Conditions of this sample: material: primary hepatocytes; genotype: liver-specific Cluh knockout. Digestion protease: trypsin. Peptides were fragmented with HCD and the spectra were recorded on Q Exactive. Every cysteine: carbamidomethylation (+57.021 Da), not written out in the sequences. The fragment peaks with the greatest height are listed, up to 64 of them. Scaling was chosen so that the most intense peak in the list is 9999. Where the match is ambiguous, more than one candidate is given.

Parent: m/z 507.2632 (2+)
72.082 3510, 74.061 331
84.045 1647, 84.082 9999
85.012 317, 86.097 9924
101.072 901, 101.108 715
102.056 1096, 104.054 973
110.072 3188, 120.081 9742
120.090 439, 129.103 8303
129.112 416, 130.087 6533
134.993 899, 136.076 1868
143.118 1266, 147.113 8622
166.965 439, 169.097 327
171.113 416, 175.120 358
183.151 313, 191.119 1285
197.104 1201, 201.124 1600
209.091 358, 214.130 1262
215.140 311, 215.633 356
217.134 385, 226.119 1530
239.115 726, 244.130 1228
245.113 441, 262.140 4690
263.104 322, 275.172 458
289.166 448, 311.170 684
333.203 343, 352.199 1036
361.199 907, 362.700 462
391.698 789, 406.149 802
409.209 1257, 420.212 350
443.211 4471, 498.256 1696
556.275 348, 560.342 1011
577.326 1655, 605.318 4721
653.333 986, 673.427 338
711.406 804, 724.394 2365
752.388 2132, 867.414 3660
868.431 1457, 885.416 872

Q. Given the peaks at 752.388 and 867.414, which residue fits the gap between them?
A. With a residue mass of 115.027, aspartate (D) matches the gap of 115.026.

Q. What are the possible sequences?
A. GRFPFFDK
Assignment confidence: 0.99

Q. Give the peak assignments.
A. 147.113 = y1 | 262.140 = y2 | 409.209 = y3 | 556.275 = y4 | 653.333 = y5 | 214.130 = b2 | 361.199 = b3 | 605.318 = b5 | 752.388 = b6 | 867.414 = b7 | 129.103 = y1-H2O | 130.087 = y1-NH3 | 244.130 = y2-H2O | 245.113 = y2-NH3 | 391.698 = y6-H2O++ | 197.104 = b2-NH3 | 333.203 = a3 | 577.326 = a5 | 724.394 = a6 | 498.256 = p-H2O++ | 263.104 = internal FD | 84.082 = imm K-NH3 | 101.108 = imm K | 120.081 = imm F

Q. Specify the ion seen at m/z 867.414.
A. m/z: 867.414 | Ion: b7 | Description: the first 7 residues (GRFPFFD), charge 1+

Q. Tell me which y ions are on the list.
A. y1, y2, y3, y4 and y5.

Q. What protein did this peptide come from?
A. Cytochrome P450, family 2, subfamily c, polypeptide 67 (Cyp2c67, Q569X9), residues 98 to 105.